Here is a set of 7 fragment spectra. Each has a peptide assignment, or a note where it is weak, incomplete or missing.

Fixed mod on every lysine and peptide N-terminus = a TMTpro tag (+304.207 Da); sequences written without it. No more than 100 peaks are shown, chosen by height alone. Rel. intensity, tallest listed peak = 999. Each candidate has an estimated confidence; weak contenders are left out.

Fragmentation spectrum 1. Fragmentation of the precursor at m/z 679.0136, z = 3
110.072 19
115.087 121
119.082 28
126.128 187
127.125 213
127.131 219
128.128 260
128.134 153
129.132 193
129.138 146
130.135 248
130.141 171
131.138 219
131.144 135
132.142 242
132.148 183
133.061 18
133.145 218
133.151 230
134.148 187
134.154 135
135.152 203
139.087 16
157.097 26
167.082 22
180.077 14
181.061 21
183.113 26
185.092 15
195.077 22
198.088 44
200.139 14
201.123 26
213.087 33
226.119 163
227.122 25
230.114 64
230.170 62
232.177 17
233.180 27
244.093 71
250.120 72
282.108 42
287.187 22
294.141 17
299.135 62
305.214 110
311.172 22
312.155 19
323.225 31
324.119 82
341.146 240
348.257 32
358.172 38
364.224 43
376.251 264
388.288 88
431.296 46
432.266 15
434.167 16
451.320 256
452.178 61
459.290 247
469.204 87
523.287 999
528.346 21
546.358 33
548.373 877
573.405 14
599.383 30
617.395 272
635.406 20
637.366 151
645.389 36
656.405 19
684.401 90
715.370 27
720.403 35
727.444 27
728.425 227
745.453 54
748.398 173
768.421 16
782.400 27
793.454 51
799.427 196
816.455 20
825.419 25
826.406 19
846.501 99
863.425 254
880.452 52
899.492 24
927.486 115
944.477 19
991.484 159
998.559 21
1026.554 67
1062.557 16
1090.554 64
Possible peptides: {"AM(ox)PQDQVTQS(ph)PK isolated at M+1": 0.99}
Matched intensity: 81%
Species: Homo sapiens
What each peak is:
m/z 126.128: tag reporter
m/z 127.125: tag reporter
m/z 127.131: tag reporter
m/z 128.128: tag reporter
m/z 128.134: tag reporter
m/z 129.132: tag reporter
m/z 129.138: tag reporter
m/z 130.135: tag reporter
m/z 130.141: tag reporter
m/z 131.138: tag reporter
m/z 131.144: tag reporter
m/z 132.142: tag reporter
m/z 132.148: tag reporter
m/z 133.145: tag reporter
m/z 133.151: tag reporter
m/z 134.148: tag reporter
m/z 134.154: tag reporter
m/z 135.152: tag reporter
m/z 183.113: internal VT-H2O
m/z 201.123: internal VT
m/z 226.119: internal PQ
m/z 227.122: internal PQ iso1
m/z 230.114: internal TQ
m/z 244.093: internal QD
m/z 305.214: tag ion
m/z 341.146: internal PQD
m/z 348.257: a1
m/z 376.251: b1
m/z 451.320: y1
m/z 459.290: b2-CH4SO
m/z 469.204: internal PQDQ
m/z 523.287: b2
m/z 548.373: y2
m/z 617.395: y3-H3PO4
m/z 684.401: b4-CH4SO
m/z 715.370: y3
m/z 720.403: a4
m/z 745.453: y4-H3PO4
m/z 748.398: b4
m/z 799.427: b5-CH4SO
m/z 825.419: y4-H2O
m/z 826.406: y4-NH3
m/z 846.501: y5-H3PO4
m/z 863.425: b5
m/z 927.486: b6-CH4SO
m/z 944.477: y5
m/z 991.484: b6
m/z 1026.554: b7-CH4SO
m/z 1062.557: a7
m/z 1090.554: b7

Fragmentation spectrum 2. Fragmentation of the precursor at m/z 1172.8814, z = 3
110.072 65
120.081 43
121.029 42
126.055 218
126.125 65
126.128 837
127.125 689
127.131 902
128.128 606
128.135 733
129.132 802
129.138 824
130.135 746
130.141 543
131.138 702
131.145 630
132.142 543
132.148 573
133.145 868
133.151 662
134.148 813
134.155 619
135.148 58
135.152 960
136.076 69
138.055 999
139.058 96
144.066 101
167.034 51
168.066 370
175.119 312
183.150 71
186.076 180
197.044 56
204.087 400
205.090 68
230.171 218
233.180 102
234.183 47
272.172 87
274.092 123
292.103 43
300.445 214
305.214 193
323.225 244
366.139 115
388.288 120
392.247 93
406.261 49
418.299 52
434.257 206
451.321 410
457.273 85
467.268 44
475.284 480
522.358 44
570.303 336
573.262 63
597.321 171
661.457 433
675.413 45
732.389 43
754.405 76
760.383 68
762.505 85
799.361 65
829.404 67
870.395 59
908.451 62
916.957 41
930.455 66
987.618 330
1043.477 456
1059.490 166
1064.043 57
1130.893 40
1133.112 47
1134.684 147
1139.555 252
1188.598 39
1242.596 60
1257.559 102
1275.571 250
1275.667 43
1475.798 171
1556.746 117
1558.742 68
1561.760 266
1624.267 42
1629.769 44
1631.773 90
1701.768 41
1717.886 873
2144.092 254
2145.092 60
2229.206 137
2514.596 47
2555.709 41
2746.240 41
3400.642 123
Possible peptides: {"EYYS(ph)TESEPLTN(deam)GGQKPSSSDTFFR": 0.90}
Precursor error: -1.2 ppm
Matched intensity: 68%
Species: Homo sapiens
What each peak is:
m/z 120.081: immonium F
m/z 126.125: tag reporter
m/z 126.128: tag reporter
m/z 127.125: tag reporter
m/z 127.131: tag reporter
m/z 128.128: tag reporter
m/z 128.135: tag reporter
m/z 129.132: tag reporter
m/z 129.138: tag reporter
m/z 130.135: tag reporter
m/z 130.141: tag reporter
m/z 131.138: tag reporter
m/z 131.145: tag reporter
m/z 132.142: tag reporter
m/z 132.148: tag reporter
m/z 133.145: tag reporter
m/z 133.151: tag reporter
m/z 134.148: tag reporter
m/z 134.155: tag reporter
m/z 135.148: tag reporter
m/z 135.152: tag reporter
m/z 136.076: immonium Y
m/z 175.119: y1
m/z 305.214: tag ion
m/z 406.261: a1
m/z 434.257: b1
m/z 570.303: y4
m/z 597.321: b2
m/z 675.413: internal GGQK
m/z 732.389: a3
m/z 760.383: b3
m/z 829.404: b4-H3PO4
m/z 908.451: y14-NH3++
m/z 916.957: y14++
m/z 930.455: b5-H3PO4
m/z 1043.477: y9
m/z 1059.490: b6-H3PO4
m/z 1064.043: y17-NH3++
m/z 1188.598: b16-H3PO4++
m/z 1275.571: b8-H3PO4
m/z 1701.768: b12-H3PO4
m/z 1717.886: y13
m/z 2144.092: y17
m/z 2145.092: y17 iso1

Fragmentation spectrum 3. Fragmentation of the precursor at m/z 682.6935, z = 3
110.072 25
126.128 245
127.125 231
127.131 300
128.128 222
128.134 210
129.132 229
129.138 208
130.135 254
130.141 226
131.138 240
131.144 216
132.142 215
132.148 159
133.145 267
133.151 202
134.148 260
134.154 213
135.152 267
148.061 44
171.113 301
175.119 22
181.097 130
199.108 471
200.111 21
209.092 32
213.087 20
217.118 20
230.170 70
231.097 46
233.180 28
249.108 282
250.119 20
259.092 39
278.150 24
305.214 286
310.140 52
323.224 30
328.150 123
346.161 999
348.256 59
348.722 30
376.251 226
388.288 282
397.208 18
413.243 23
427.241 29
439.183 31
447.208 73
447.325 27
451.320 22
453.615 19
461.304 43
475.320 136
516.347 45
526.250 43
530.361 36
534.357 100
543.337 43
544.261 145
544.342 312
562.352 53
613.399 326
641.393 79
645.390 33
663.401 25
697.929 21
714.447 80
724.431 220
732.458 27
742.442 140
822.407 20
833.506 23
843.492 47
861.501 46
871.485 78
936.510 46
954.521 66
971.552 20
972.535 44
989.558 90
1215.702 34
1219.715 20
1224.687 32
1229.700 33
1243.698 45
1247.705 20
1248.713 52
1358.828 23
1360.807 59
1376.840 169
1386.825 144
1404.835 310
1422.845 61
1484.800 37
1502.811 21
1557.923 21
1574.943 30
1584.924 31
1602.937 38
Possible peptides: {"AVS(ph)PTETKPTPTE": 0.60, "AVSPT(ph)ETKPTPTE": 0.35}
Positional isomers that this scan does not fully resolve.
Species: Homo sapiens
What each peak is, assuming the first:
m/z 126.128: tag reporter
m/z 127.125: tag reporter
m/z 127.131: tag reporter
m/z 128.128: tag reporter
m/z 128.134: tag reporter
m/z 129.132: tag reporter
m/z 129.138: tag reporter
m/z 130.135: tag reporter
m/z 130.141: tag reporter
m/z 131.138: tag reporter
m/z 131.144: tag reporter
m/z 132.142: tag reporter
m/z 132.148: tag reporter
m/z 133.145: tag reporter
m/z 133.151: tag reporter
m/z 134.148: tag reporter
m/z 134.154: tag reporter
m/z 135.152: tag reporter
m/z 148.061: y1
m/z 171.113: internal PT-CO
m/z 181.097: internal PT-H2O
m/z 199.108: internal PT
m/z 200.111: internal PT iso1
m/z 231.097: y2-H2O
m/z 249.108: y2
m/z 305.214: tag ion
m/z 328.150: y3-H2O
m/z 346.161: y3
m/z 348.256: a1
m/z 376.251: b1
m/z 397.208: internal PTPT
m/z 447.208: y4
m/z 447.325: a2
m/z 475.320: b2
m/z 516.347: internal TK-H2O
m/z 526.250: y5-H2O
m/z 530.361: internal KP
m/z 534.357: internal TK
m/z 544.261: y5
m/z 544.342: b3-H3PO4
m/z 641.393: b4-H3PO4
m/z 645.390: internal ETK-H2O
m/z 663.401: internal ETK
m/z 732.458: internal TKPT
m/z 742.442: b5-H3PO4
m/z 822.407: b5-H2O
m/z 861.501: internal PTETK
m/z 871.485: b6-H3PO4
m/z 972.535: b7-H3PO4
m/z 1404.835: b8-H3PO4
m/z 1484.800: b8-H2O
m/z 1502.811: b8
m/z 1602.937: b10-H3PO4

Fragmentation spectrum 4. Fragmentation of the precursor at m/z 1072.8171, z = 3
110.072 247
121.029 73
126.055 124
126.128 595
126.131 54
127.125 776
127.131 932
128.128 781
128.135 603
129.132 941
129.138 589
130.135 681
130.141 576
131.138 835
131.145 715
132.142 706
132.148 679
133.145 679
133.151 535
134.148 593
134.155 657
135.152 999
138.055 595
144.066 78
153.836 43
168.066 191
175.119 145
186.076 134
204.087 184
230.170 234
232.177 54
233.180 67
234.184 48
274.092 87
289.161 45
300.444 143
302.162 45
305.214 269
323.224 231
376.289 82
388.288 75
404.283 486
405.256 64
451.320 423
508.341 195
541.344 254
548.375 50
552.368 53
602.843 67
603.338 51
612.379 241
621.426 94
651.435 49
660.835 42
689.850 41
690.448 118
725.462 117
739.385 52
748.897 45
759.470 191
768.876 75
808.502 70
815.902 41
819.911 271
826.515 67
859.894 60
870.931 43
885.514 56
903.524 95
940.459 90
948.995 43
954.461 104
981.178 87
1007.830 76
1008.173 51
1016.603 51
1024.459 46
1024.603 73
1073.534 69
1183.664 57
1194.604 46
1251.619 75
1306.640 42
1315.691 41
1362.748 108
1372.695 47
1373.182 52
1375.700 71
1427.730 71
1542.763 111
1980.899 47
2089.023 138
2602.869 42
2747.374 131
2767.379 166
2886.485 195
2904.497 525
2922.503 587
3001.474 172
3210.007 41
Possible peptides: {"VHALTVEEEDDSASHLS(ph)GS(ph)S(ph)LGK": 0.55, "VHALTVEEEDDSAS(ph)HLS(ph)GSS(ph)LGK": 0.15, "VHALTVEEEDDS(ph)ASHLS(ph)GSS(ph)LGK": 0.10, "VHALTVEEEDDSAS(ph)HLSGS(ph)S(ph)LGK": 0.05}
Positional isomers that this scan does not fully resolve.
Species: Homo sapiens
What each peak is, assuming the first:
m/z 110.072: immonium H
m/z 126.128: tag reporter
m/z 126.131: tag reporter
m/z 127.125: tag reporter
m/z 127.131: tag reporter
m/z 128.128: tag reporter
m/z 128.135: tag reporter
m/z 129.132: tag reporter
m/z 129.138: tag reporter
m/z 130.135: tag reporter
m/z 130.141: tag reporter
m/z 131.138: tag reporter
m/z 131.145: tag reporter
m/z 132.142: tag reporter
m/z 132.148: tag reporter
m/z 133.145: tag reporter
m/z 133.151: tag reporter
m/z 134.148: tag reporter
m/z 134.155: tag reporter
m/z 135.152: tag reporter
m/z 305.214: tag ion
m/z 376.289: a1
m/z 404.283: b1
m/z 451.320: y1
m/z 508.341: y2
m/z 541.344: b2
m/z 612.379: b3
m/z 621.426: y3
m/z 690.448: y4-H3PO4
m/z 725.462: b4
m/z 808.502: b5-H2O
m/z 826.515: b5
m/z 1183.664: b8
m/z 1427.730: b10
m/z 1542.763: b11

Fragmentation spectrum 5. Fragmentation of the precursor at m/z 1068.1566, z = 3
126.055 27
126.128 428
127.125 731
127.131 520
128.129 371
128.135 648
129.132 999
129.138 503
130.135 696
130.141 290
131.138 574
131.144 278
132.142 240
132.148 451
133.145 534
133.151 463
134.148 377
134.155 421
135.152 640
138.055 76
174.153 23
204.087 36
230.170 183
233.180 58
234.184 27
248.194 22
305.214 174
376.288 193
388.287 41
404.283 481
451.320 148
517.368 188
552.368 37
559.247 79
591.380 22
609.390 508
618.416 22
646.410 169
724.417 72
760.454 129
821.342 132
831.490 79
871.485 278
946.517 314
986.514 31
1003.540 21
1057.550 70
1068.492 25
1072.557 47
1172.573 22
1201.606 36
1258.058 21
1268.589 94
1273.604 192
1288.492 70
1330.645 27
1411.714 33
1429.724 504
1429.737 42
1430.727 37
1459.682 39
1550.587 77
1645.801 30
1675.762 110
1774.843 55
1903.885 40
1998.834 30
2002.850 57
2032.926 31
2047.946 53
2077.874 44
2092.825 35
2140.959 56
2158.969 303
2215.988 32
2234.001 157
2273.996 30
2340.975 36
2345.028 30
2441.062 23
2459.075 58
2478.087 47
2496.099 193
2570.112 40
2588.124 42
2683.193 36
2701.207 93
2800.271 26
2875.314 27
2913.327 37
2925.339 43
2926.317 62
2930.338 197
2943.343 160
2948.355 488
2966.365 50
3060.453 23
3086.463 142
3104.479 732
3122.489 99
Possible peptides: {"VIENADGS(ph)EEETDTRDADFNGTK isolated at M+1": 0.98}
Matched intensity: 68%
Species: Homo sapiens
What each peak is:
m/z 126.128: tag reporter
m/z 127.125: tag reporter
m/z 127.131: tag reporter
m/z 128.129: tag reporter
m/z 128.135: tag reporter
m/z 129.132: tag reporter
m/z 129.138: tag reporter
m/z 130.135: tag reporter
m/z 130.141: tag reporter
m/z 131.138: tag reporter
m/z 131.144: tag reporter
m/z 132.142: tag reporter
m/z 132.148: tag reporter
m/z 133.145: tag reporter
m/z 133.151: tag reporter
m/z 134.148: tag reporter
m/z 134.155: tag reporter
m/z 135.152: tag reporter
m/z 305.214: tag ion
m/z 376.288: a1
m/z 404.283: b1
m/z 451.320: y1
m/z 517.368: b2
m/z 552.368: y2
m/z 591.380: y3-H2O
m/z 609.390: y3
m/z 618.416: a3
m/z 646.410: b3
m/z 760.454: b4
m/z 831.490: b5
m/z 946.517: b6
m/z 986.514: b7-NH3
m/z 1003.540: b7
m/z 1072.557: b8-H3PO4
m/z 1201.606: b9-H3PO4
m/z 1330.645: b10-H3PO4
m/z 1411.714: y10-NH3
m/z 1459.682: b11-H3PO4
m/z 1675.762: b13-H3PO4
m/z 2047.946: b16-H3PO4
m/z 2234.001: b18-H3PO4

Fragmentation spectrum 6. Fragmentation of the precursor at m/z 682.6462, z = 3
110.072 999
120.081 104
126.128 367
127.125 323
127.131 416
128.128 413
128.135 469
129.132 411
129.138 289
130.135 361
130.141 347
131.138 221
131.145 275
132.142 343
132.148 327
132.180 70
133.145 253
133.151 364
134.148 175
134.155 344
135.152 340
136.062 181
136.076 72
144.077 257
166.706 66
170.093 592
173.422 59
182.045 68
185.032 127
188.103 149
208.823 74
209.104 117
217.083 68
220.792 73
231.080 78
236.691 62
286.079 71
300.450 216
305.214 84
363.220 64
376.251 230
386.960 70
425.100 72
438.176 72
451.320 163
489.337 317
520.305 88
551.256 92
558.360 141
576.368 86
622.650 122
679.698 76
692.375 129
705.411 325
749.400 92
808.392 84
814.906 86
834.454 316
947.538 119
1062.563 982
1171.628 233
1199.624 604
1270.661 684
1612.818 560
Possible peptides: {"AISEELDHALNDM(ox)T(ph)S": 0.85}
Precursor error: +8.9 ppm
Matched intensity: 79%
What each peak is:
m/z 110.072: immonium H
m/z 126.128: tag reporter
m/z 127.125: tag reporter
m/z 127.131: tag reporter
m/z 128.128: tag reporter
m/z 128.135: tag reporter
m/z 129.132: tag reporter
m/z 129.138: tag reporter
m/z 130.135: tag reporter
m/z 130.141: tag reporter
m/z 131.138: tag reporter
m/z 131.145: tag reporter
m/z 132.142: tag reporter
m/z 132.148: tag reporter
m/z 133.145: tag reporter
m/z 133.151: tag reporter
m/z 134.148: tag reporter
m/z 134.155: tag reporter
m/z 135.152: tag reporter
m/z 209.104: internal HA
m/z 217.083: internal SE
m/z 305.214: tag ion
m/z 376.251: b1
m/z 489.337: b2
m/z 558.360: b3-H2O
m/z 576.368: b3
m/z 692.375: b10++
m/z 705.411: b4
m/z 749.400: b11++
m/z 834.454: b5
m/z 947.538: b6
m/z 1062.563: b7
m/z 1171.628: a8
m/z 1199.624: b8
m/z 1270.661: b9
m/z 1612.818: b12

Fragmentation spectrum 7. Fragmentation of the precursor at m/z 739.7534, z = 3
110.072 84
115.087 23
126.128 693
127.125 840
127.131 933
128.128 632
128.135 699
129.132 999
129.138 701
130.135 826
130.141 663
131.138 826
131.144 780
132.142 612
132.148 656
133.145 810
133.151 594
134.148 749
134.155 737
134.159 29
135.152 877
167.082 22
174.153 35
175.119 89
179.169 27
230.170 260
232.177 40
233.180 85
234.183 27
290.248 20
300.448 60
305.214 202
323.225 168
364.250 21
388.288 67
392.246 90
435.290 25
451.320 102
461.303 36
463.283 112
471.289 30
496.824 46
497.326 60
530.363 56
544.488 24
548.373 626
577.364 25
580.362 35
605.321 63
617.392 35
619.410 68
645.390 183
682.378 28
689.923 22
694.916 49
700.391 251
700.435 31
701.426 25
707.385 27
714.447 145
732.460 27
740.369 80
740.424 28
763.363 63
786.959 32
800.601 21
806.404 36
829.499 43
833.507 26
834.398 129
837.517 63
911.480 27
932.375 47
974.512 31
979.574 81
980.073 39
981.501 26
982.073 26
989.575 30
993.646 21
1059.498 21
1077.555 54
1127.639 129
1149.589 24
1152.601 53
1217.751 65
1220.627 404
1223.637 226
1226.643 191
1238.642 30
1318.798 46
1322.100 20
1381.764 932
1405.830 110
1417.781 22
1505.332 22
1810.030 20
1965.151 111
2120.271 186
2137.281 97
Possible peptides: {"SAPKPQTSPS(ph)PK": 0.95, "SAPKPQTS(ph)PSPK": 0.05}
Positional isomers that this scan does not fully resolve.
Precursor error: -0.2 ppm
Matched intensity: 75%
Species: Homo sapiens
What each peak is, assuming the first:
m/z 126.128: tag reporter
m/z 127.125: tag reporter
m/z 127.131: tag reporter
m/z 128.128: tag reporter
m/z 128.135: tag reporter
m/z 129.132: tag reporter
m/z 129.138: tag reporter
m/z 130.135: tag reporter
m/z 130.141: tag reporter
m/z 131.138: tag reporter
m/z 131.144: tag reporter
m/z 132.142: tag reporter
m/z 132.148: tag reporter
m/z 133.145: tag reporter
m/z 133.151: tag reporter
m/z 134.148: tag reporter
m/z 134.155: tag reporter
m/z 134.159: tag reporter
m/z 135.152: tag reporter
m/z 305.214: tag ion
m/z 364.250: a1
m/z 392.246: b1
m/z 435.290: a2
m/z 451.320: y1
m/z 463.283: b2
m/z 496.824: b4++
m/z 530.363: y2-H2O
m/z 548.373: y2
m/z 617.392: y3-H3PO4
m/z 714.447: y4-H3PO4
m/z 1127.639: y8-H3PO4
m/z 1217.751: b6
m/z 1318.798: b7
m/z 1405.830: b8

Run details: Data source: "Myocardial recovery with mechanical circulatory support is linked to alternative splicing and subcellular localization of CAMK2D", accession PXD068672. Sample source (organism): Homo sapiens. The digestion used trypsin. The data come from Q Exactive HF-X. Processing: isotope clusters collapsed and converted to charge 1; other peaks left as measured.